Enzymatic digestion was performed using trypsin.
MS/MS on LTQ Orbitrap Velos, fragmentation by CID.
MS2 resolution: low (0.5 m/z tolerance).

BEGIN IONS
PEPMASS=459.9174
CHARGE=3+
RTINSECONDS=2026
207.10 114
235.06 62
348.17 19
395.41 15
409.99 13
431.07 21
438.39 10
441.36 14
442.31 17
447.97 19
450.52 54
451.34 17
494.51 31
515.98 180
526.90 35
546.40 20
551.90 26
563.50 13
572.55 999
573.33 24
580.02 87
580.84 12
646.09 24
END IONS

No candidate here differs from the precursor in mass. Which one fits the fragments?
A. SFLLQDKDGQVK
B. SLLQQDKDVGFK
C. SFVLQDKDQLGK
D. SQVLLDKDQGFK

Option A: SFLLQDKDGQVK. Ion matches (b and y): 8 for A, 3 for B, 4 for C and 2 for D.

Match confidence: 99%
Peak annotations:
207.10  a2
235.06  b2
515.98  y9^2
546.40  y5
572.55  y10^2
646.09  y11^2